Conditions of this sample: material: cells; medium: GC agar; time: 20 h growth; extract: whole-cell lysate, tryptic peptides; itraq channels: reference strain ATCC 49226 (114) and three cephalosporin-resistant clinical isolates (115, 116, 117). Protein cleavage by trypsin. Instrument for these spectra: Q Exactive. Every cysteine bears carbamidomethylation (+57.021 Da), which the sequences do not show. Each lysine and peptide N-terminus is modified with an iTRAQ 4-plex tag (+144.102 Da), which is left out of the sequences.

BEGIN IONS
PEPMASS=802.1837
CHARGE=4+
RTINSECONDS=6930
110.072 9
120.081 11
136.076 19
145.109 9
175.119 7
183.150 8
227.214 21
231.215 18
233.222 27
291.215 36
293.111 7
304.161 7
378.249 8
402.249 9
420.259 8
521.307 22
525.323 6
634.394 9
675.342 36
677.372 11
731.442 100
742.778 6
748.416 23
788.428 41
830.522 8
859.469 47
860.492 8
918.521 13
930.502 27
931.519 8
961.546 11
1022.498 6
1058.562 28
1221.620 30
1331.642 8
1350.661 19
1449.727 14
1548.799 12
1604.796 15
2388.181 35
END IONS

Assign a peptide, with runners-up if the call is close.
TATQELAAQYEVVLVEGAGGLMVPLTEK, 99%

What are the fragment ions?
291.215 → y1
420.259 → y2
521.307 → y3
634.394 → y4
731.442 → y5
830.522 → y6
961.546 → y7
675.342 → b5
788.428 → b6
859.469 → b7
930.502 → b8
1058.562 → b9
1221.620 → b10
1350.661 → b11
1449.727 → b12
1548.799 → b13
402.249 → y2-H2O
293.111 → int. YE
136.076 → imm Y
145.109 → whole tag

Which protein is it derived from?
ATP-dependent dethiobiotin synthetase BioD (bioD, Q5F9T1), residues 100 to 127.

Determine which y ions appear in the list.
y1, y2, y3, y4, y5, y6 and y7.